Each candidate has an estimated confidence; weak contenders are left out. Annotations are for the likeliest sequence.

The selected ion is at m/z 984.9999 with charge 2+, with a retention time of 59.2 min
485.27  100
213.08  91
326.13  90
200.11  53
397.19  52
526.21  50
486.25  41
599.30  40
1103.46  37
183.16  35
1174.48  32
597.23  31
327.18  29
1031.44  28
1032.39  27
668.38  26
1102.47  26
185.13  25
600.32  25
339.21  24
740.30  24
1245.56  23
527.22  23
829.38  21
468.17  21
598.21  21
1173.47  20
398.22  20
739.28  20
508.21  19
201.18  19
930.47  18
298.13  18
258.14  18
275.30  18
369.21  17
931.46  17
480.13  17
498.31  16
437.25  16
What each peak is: b(2) at 200.11 | y(2)-NH3 at 258.14 | y(2) at 275.30 | y(4)-NH3 at 468.17 | y(4) at 485.27 | y(4) M+1 at 486.25 | b(5)-NH3 at 508.21 | y(5) at 599.30 | y(7) at 829.38 | y(8) at 930.47 | y(9) at 1031.44 | y(10) at 1102.47 | y(11) at 1173.47
Top candidate: AQPDLAEAAATTTENPLQK
Certainty: 0.99
Chemical formula: C83H137N23O32; Calculated monoisotopic mass: 1967.9800 Da; Precursor mass error: +2.7 ppm; Intensity explained: 34%; Bond coverage: 9 of 18

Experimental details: Source organism: Salmonella phage SPN3US. Conditions of this sample: material: cells; medium: M9CA medium with glucose. Digestion enzyme: trypsin. For these measurements the instrument was Orbitrap Fusion Lumos. The fragment scans are low resolution (about ±0.5 m/z).